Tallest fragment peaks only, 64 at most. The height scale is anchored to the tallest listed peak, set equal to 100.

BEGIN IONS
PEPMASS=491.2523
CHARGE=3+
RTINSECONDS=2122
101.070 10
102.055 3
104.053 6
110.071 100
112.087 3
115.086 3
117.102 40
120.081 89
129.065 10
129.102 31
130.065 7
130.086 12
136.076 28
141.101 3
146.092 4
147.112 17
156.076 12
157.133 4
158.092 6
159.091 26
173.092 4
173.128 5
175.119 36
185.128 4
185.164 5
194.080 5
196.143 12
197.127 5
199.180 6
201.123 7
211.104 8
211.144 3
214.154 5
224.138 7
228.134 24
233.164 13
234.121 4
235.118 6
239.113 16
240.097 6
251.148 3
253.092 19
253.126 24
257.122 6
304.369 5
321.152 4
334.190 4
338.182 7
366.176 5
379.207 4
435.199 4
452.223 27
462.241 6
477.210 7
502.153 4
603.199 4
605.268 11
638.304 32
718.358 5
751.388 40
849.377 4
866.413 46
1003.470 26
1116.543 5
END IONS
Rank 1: VQQLHDLWNYR
ID confidence: very high
PTMs: none
Calculated mass: 1470.7368 Da
Precursor mass error: -1.2 ppm
Explained intensity: 53%
Bond coverage: 9 of 10
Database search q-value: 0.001
Neutral mass: 1470.735 Da
Order taken from the database: V1-Q2
Labelled peaks: 101.070 is imm Q, 110.071 is imm H, 112.087 is imm R-NH3, 136.076 is imm Y, 158.092 is y1-NH3, 159.091 is imm W, 175.119 is y1, 211.104 is b2-NH3, 228.134 is b2, 251.148 is int LH, 253.092 is int HD, 257.122 is int QQ, 321.152 is y2-NH3, 338.182 is y2, 366.176 is int LHD, 379.207 is int QLH, 435.199 is y3-NH3, 452.223 is y3, 638.304 is y4, 751.388 is y5, 849.377 is y6-NH3, 866.413 is y6, 1003.470 is y7, 1116.543 is y8

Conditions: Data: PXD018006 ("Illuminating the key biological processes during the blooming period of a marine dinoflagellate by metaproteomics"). The analysed material came from Prorocentrum donghaiense. The sample: material: cells (field phytoplankton); setting: coastal sea, dinoflagellate bloom area; extract: tryptic peptides, high-pH reversed-phase fraction. Cleaved with trypsin. Which instrument and fragmentation? Q Exactive HF and HCD.